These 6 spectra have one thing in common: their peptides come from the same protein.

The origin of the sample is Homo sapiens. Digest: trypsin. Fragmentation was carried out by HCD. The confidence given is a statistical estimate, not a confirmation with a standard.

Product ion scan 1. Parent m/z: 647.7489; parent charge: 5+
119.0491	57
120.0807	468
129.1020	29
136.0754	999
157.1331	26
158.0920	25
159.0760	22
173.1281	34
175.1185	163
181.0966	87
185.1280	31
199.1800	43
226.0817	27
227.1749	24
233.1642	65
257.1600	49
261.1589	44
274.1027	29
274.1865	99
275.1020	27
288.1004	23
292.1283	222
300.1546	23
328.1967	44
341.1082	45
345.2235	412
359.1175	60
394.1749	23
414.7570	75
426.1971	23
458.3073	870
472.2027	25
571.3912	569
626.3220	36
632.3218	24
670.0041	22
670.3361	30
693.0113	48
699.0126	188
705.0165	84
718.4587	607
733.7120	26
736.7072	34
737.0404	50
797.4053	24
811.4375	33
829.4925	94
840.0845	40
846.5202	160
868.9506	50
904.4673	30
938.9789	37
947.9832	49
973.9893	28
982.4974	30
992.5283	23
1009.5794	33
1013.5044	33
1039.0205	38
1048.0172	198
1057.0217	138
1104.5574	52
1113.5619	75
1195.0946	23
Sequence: ENDIKSYFGRKVAIDASMSIYQFLIAVR 90%
Annotated peaks: 120.08 [imm. F], 136.08 [imm. Y], 157.13 [int AI-CO], 158.09 [y1-NH3], 159.08 [int AS], 175.12 [y1], 185.13 [int AI], 199.18 [int LI-CO], 226.08 [b2-H2O], 227.17 [int LI], 233.16 [int FL-CO], 257.16 [y2-NH3], 261.16 [int FL], 274.10 [int DAS], 274.19 [y2], 292.13 [int YQ], 300.15 [int AID], 328.20 [y3-NH3], 341.11 [b3-H2O], 345.22 [y3], 359.12 [b3], 458.31 [y4], 472.20 [b4], 571.39 [y5], 632.32 [b17 3+], 705.02 [b19 3+], 718.46 [y6], 811.44 [b14 2+], 829.49 [y7-NH3], 846.52 [y7], 868.95 [b15 2+], 904.47 [b16 2+], 938.98 [b17-H2O 2+], 947.98 [b17 2+], 1009.58 [y8], 1013.50 [b18 2+], 1048.02 [b19-H2O 2+], 1057.02 [b19 2+], 1104.56 [b20-H2O 2+], 1113.56 [b20 2+], 1195.09 [b21 2+]

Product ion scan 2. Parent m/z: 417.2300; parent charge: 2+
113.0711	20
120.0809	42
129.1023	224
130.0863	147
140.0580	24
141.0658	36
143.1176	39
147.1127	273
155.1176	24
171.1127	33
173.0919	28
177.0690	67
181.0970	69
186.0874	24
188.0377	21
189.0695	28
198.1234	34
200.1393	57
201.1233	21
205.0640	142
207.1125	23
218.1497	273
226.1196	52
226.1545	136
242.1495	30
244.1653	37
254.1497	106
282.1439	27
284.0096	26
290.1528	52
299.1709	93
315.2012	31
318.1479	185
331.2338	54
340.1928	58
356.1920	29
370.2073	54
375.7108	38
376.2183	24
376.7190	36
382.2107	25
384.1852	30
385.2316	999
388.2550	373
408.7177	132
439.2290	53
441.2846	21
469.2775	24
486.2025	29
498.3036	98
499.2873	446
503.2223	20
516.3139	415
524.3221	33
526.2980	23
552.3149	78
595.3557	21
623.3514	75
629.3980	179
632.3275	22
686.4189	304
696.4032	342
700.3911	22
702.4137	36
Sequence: M(ox)GIQGLAK 99%
Annotated peaks: 129.10 [y1-H2O], 130.09 [y1-NH3], 141.07 [b2-CH4SO], 143.12 [int GI-CO], 147.11 [y1], 171.11 [int GI], 177.07 [a2], 186.09 [int QG], 200.14 [y2-H2O], 201.12 [y2-NH3], 205.06 [b2], 218.15 [y2], 242.15 [int IQ], 254.15 [b3-CH4SO], 290.15 [a3], 299.17 [int GIQ], 315.20 [y6 2+], 318.15 [b3], 331.23 [y3], 356.19 [int GIQG], 370.21 [int QGLA], 382.21 [b4-CH4SO], 385.23 [precursor-CH4SO 2+], 388.26 [y4], 408.72 [precursor-NH3 2+], 439.23 [b5-CH4SO], 486.20 [b5-NH3], 499.29 [y5-NH3], 503.22 [b5], 516.31 [y5], 552.31 [b6-CH4SO], 623.35 [b7-CH4SO], 629.40 [y6], 686.42 [y7]

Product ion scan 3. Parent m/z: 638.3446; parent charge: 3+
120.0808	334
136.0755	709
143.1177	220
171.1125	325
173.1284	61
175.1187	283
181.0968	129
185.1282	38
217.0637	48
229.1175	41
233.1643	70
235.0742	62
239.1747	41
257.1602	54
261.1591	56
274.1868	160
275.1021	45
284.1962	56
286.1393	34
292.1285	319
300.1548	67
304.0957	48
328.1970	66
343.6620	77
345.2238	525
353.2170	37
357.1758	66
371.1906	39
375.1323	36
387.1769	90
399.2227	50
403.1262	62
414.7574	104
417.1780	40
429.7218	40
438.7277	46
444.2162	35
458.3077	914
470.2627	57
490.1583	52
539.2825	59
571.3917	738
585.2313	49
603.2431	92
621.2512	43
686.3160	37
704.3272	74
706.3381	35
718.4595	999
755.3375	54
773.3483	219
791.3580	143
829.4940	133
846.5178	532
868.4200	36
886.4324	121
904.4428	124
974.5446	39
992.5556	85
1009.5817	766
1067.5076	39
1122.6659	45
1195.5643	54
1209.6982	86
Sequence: VAIDASM(ox)SIYQFLIAVR 99%
Annotated peaks: 120.08 [imm. F], 136.08 [imm. Y], 143.12 [a2], 171.11 [b2], 175.12 [y1], 185.13 [int AI], 217.06 [int SM(ox)-H2O], 229.12 [int ID], 233.16 [int FL-CO], 235.07 [int SM(ox)], 257.16 [y2-NH3], 261.16 [int FL], 274.19 [y2], 284.20 [b3], 292.13 [int YQ], 300.15 [int AID], 328.20 [y3-NH3], 345.22 [y3], 371.19 [int AIDA], 399.22 [b4], 458.31 [y4], 470.26 [b5], 539.28 [b6-H2O], 571.39 [y5], 686.32 [b7-H2O], 704.33 [b7], 718.46 [y6], 773.35 [b8-H2O], 791.36 [b8], 829.49 [y7-NH3], 846.52 [y7], 886.43 [b9-H2O], 904.44 [b9], 992.56 [y8-NH3], 1009.58 [y8], 1067.51 [b10], 1122.67 [y9], 1195.56 [b11], 1209.70 [y10]

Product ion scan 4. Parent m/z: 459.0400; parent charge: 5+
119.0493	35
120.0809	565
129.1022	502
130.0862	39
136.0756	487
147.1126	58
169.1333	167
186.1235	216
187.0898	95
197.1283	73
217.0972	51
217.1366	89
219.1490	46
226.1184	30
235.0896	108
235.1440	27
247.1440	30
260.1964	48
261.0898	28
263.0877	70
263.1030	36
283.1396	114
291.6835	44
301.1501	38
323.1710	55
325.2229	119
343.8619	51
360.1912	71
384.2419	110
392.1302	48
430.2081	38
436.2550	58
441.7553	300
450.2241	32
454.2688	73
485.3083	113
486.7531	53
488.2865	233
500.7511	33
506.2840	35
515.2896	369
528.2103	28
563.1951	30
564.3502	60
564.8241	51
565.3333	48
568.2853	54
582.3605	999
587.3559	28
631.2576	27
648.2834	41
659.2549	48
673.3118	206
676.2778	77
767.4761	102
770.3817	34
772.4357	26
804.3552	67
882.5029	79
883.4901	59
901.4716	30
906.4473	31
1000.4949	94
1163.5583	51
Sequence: MMENGIKPVYVFDGKPPQLK 90%
Annotated peaks: 120.08 [imm. F], 129.10 [y1-H2O], 130.09 [y1-NH3], 136.08 [imm. Y], 147.11 [y1], 169.13 [int PV-CO], 186.12 [int GK], 197.13 [int PV], 219.15 [int VF-CO], 226.12 [int PQ], 247.14 [int VF], 260.20 [y2], 261.09 [int ME], 263.09 [b2], 263.10 [int FD], 291.68 [y5 2+], 301.15 [int DGK], 323.17 [int PPQ], 325.22 [int KPV], 343.86 [y9 3+], 360.19 [int PVY], 384.24 [y7 2+], 392.13 [b3], 436.26 [int PPQL], 441.76 [y8 2+], 485.31 [y4], 488.29 [int KPVY], 500.75 [b9 2+], 506.28 [y9-H2O 2+], 515.29 [y9 2+], 563.20 [b5], 564.82 [y10 2+], 565.33 [y5-NH3], 582.36 [y5], 648.28 [a6], 659.25 [b6-NH3], 676.28 [b6], 767.48 [y7], 882.50 [y8], 1000.49 [b9], 1163.56 [b10]

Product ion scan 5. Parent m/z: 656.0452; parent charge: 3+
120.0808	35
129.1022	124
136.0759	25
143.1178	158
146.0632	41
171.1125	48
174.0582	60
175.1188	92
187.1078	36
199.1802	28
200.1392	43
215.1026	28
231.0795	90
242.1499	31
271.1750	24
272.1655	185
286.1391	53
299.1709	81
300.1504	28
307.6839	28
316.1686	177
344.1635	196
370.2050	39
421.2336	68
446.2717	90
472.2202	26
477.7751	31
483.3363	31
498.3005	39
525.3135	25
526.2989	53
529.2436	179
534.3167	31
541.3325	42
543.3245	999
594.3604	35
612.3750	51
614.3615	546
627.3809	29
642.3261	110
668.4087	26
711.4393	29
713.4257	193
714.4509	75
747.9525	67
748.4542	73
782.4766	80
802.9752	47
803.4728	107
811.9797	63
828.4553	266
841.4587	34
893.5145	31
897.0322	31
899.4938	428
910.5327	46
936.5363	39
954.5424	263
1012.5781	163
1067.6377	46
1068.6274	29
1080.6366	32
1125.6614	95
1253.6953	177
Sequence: (ac)-MGIQGLAKLIADVAPSAIR 99%
Annotated peaks: 143.12 [int GI-CO], 146.06 [a1], 171.11 [int GI], 174.06 [b1], 175.12 [y1], 187.11 [int DV-CO], 200.14 [int AK], 215.10 [int DV], 231.08 [b2], 242.15 [int IQ], 271.18 [y2-NH3], 272.17 [y5 2+], 286.14 [int ADV], 299.17 [y6-NH3 2+], 307.68 [y6 2+], 316.17 [a3], 344.16 [b3], 370.21 [int QGLA], 421.23 [b8 2+], 446.27 [y4], 472.22 [b4], 477.78 [b9 2+], 525.31 [y5-H2O], 526.30 [y5-NH3], 529.24 [b5], 534.32 [b10 2+], 543.32 [y5], 614.36 [y6], 627.38 [y12 2+], 642.33 [b6], 713.43 [y7], 747.95 [y15 2+], 748.45 [y15 2+ isotope], 802.98 [y16-H2O 2+], 803.47 [y16-NH3 2+], 811.98 [y16 2+], 828.46 [y8], 841.46 [b8], 897.03 [y18 2+], 899.49 [y9], 936.54 [b9-H2O], 954.54 [b9], 1012.58 [y10], 1125.66 [y11], 1253.70 [b12]

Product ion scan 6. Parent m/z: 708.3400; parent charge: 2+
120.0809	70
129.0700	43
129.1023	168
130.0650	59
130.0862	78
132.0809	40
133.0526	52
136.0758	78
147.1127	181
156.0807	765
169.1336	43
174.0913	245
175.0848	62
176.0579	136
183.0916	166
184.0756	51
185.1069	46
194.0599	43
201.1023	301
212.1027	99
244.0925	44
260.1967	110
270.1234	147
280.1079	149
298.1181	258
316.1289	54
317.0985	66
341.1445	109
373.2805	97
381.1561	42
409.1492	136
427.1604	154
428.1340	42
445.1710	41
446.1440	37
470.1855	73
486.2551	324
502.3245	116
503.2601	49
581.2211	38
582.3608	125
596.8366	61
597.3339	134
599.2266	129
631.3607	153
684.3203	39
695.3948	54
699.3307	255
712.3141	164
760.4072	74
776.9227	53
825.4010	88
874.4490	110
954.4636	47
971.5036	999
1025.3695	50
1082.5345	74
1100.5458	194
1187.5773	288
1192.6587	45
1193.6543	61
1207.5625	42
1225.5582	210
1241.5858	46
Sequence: (ac)-WSEPNEEELIK 99%
Annotated peaks: 129.10 [y1-H2O], 130.09 [y1-NH3], 147.11 [y1], 201.10 [a1], 212.10 [int PN], 244.09 [int NE], 260.20 [y2], 298.12 [b2-H2O], 316.13 [b2], 341.14 [int EPN], 373.28 [y3], 427.16 [b3-H2O], 445.17 [b3], 470.19 [int EPNE], 486.26 [y8 2+], 502.32 [y4], 599.23 [int PNEEE], 631.36 [y5], 699.33 [precursor-H2O 2+], 712.31 [int PNEEEL], 760.41 [y6], 874.45 [y7], 971.50 [y8], 1082.53 [y9-H2O], 1100.55 [y9], 1187.58 [y10]

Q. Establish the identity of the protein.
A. Flap endonuclease 1 (FEN1, P39748).

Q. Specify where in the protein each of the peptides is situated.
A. MGIQGLAK (1-8), MGIQGLAKLIADVAPSAIR (1-19), ENDIKSYFGRKVAIDASMSIYQFLIAVR (20-47), VAIDASMSIYQFLIAVR (31-47), MMENGIKPVYVFDGKPPQLK (74-93), WSEPNEEELIK (298-308).

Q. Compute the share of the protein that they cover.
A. Covered residues: 78/380 (21%).